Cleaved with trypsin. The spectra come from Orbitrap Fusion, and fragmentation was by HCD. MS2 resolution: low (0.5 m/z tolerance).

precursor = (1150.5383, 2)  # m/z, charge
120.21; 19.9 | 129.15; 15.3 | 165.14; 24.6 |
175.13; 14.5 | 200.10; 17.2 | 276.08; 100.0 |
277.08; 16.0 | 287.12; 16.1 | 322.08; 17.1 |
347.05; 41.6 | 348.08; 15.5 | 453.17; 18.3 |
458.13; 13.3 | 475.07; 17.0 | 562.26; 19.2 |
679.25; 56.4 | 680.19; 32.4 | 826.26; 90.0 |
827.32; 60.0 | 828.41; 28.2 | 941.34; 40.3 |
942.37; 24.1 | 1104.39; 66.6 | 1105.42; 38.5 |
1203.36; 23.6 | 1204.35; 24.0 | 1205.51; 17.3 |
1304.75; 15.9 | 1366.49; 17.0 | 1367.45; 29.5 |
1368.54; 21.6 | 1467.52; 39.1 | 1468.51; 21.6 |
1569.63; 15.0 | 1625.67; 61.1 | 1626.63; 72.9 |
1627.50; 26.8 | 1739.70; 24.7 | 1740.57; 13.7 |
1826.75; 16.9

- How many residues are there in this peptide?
  19 residues.

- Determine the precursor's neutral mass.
  Using (m/z − 1.00728) × 2, the mass is 2299.062 Da.

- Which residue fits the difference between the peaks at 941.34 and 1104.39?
  A residue mass of 163.06, that of tyrosine (Y), matches the observed gap of 163.05.

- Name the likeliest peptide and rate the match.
  FQAQSLGTTYVYDFPEMFR (prob. 0.99)

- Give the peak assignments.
  175.13: y1 +R
322.08: y2 +F
453.17: y3 +M
679.25: y5 +PE
826.26: y6 +F
941.34: y7 +D
1104.39: y8 +Y
1203.36: y9 +V
1366.49: y10 +Y
1467.52: y11 +T
1625.67: y13 +GT
276.08: b2 +FQ
347.05: b3 +A
475.07: b4 +Q
562.26: b5 +S
458.13: b4-NH3
680.19: y5 M+1
827.32: y6 M+1
942.37: y7 M+1
1105.42: y8 M+1
1468.51: y11 M+1
1626.63: y13 M+1

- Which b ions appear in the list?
  b2, b3, b4 and b5.